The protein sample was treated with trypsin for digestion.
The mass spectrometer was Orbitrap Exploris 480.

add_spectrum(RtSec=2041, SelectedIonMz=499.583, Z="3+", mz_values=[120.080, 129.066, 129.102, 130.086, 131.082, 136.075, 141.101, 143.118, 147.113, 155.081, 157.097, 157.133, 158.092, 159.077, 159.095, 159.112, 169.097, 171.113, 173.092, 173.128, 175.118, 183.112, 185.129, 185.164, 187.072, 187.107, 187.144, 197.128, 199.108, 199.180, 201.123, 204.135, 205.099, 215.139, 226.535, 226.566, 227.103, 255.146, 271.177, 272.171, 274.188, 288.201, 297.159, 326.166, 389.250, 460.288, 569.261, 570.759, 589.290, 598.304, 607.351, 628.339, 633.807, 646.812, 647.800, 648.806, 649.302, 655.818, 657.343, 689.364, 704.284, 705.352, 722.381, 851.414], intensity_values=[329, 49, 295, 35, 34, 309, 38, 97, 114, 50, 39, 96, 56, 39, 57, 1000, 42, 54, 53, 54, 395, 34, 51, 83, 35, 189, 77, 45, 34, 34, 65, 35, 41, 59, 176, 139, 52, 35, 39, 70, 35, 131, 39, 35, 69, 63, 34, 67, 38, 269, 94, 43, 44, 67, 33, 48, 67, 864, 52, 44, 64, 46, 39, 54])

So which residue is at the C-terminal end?
Arginine (R)

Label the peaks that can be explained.
175.118 [y1 +R] | 288.201 [y2 +I] | 389.250 [y3 +T] | 460.288 [y4 +A] | 607.351 [y5 +F] | 722.381 [y6 +D] | 851.414 [y7 +E] | 598.304 [y10²⁺ +STR] | 655.818 [y11²⁺ +D] | 705.352 [y12²⁺ +V] | 187.107 [b2 +SV] | 158.092 [y1-NH3] | 271.177 [y2-NH3] | 646.812 [y11-H2O²⁺] | 169.097 [b2-H2O] | 159.112 [a2] | 155.081 [internal AT-H2O] | 173.092 [internal AT] | 187.144 [internal TI-CO] | 197.128 [internal TI-H2O] | 215.139 [internal TI] | 120.080 [imm F]

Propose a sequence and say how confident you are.
SVDSTREDFATIR - 99%